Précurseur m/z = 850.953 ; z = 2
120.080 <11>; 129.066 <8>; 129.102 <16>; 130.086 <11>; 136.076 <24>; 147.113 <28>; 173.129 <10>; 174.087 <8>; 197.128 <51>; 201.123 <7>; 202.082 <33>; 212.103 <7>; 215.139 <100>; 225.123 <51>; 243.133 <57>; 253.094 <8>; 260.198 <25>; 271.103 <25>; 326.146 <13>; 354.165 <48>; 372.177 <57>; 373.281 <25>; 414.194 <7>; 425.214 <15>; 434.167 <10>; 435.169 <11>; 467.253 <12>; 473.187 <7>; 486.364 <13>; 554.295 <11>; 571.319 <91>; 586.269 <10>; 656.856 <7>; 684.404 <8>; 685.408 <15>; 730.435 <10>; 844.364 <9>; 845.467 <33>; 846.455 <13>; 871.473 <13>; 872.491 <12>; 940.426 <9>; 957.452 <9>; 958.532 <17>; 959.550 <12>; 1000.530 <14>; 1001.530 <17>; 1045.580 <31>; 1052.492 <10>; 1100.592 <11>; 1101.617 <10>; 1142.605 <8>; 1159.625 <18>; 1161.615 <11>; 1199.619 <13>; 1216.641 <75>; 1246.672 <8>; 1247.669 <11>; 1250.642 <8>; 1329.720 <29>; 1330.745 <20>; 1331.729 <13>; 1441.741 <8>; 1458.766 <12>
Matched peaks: 129.102: y1-H2O, 130.086: y1-NH3, 147.113: y1, 173.129: int SL-CO, 174.087: int NS-CO, 201.123: int SL, 202.082: int NS, 215.139: a2, 225.123: b2-H2O, 243.133: b2, 260.198: y2, 354.165: b3-H2O, 372.177: b3, 373.281: y3, 467.253: b4-H2O, 473.187: int LDED, 486.364: y4, 656.856: y12-NH3++, 730.435: y6, 845.467: y7, 1045.580: y9, 1159.625: y10, 1199.619: y11-NH3, 1216.641: y11, 1329.720: y12, 1441.741: y13-NH3, 1458.766: y13
Leading candidate: EIELGNSLDEDIILK
Match confidence: very high, 99%
Modified residues: none
Calculated mass: 1699.8880 Da
Share of listed intensity explained: 57%
Cleavages seen: 11 of 14
Neutral mass: 1699.891 Da
Order taken from the database: E1-I2, S7-L8, E10-D11

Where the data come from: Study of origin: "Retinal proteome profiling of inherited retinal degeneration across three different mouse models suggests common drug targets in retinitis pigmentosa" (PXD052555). Sample organism: Mus musculus. Experimental condition: material: retina; genotype: wild type; health: healthy; time: postnatal day 38; setting: dark rearing to postnatal day 28, then cyclic light rearing for 9 days; sex: female. The protease used was trypsin. Setup: Q Exactive, HCD.